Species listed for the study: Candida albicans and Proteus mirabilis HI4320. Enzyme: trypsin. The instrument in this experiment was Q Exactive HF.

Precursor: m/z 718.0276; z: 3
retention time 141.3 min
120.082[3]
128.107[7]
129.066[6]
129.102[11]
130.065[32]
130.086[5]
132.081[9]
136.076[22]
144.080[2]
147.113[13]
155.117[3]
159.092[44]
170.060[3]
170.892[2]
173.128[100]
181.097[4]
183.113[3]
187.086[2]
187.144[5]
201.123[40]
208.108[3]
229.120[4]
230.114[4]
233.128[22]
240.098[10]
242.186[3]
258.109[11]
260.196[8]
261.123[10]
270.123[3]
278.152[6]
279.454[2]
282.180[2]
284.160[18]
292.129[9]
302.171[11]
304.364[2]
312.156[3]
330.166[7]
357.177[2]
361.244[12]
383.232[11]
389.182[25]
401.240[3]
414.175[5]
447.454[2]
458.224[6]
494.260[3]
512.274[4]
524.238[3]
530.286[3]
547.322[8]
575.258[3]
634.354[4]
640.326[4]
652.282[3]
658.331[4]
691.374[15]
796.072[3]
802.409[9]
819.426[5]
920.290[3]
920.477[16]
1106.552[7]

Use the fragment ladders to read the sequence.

The 3+ precursor at m/z 718.0276 corresponds to a neutral mass of 2151.061 Da.

Beginning at water plus a proton (19.018), read the y ions from the C-terminus:
y1 147.113: +128.095 = K
y2 260.196: +113.083 = L/I
y3 361.244: +101.048 = T
y4 547.322: +186.078 = W
y5 634.354: +87.032 = S
y6 691.374: +57.020 = G
y7 819.426: +128.052 = Q
y8 920.477: +101.051 = T
y9 1106.552: +186.075 = W
What remains between the final y ion and the whole peptide (MH+)? 1045.52 = an unread stretch

Take a proton (1.007) as the start and read the b series from the N-terminus:
b2 201.123: +200.116 = a gap that fits L/I + S, or T + V (order open)
b3 302.171: +101.048 = T
b4 401.240: +99.069 = V
b5 530.286: +129.046 = E
b6 658.331: +128.045 = Q

Between the cleavages of b 658.331 and y 1106.552, by the precursor mass: 388.19 = an unread stretch

These singly charged ions give only part of the sequence: (200.116 Da)TVEQ(388.19 Da)WTQGSWTLK. Leu and Ile weigh the same, so both are written L.

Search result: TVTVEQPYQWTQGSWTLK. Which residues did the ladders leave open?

TV accounts for the 200.116 gap (calc. 200.116).
PYQ accounts for the 388.19 gap (calc. 388.175).
Its calculated mass is 2151.064 Da, and the precursor gives 2151.061.

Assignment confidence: very strong, 99%
Annotated peaks:
147.11: y1+
260.20: y2+
361.24: y3+
547.32: y4+
634.35: y5+
691.37: y6+
819.43: y7+
920.48: y8+
1106.55: y9+
201.12: b2+
302.17: b3+
401.24: b4+
530.29: b5+
658.33: b6+
129.10: y1-H2O+
130.09: y1-NH3+
242.19: y2-H2O+
802.41: y7-NH3+
183.11: b2-H2O+
284.16: b3-H2O+
383.23: b4-H2O+
512.27: b5-H2O+
640.33: b6-H2O+
173.13: a2+
229.12: internal-VE
230.11: internal-TQ
233.13: internal-PY-CO
240.10: internal-EQ-H2O
258.11: internal-EQ
261.12: internal-PY
292.13: internal-YQ
312.16: internal-TVE-H2O
330.17: internal-TVE
357.18: internal-VEQ
389.18: internal-QPY
458.22: internal-TVEQ
575.26: internal-PYQW
136.08: Imm-Y
159.09: Imm-W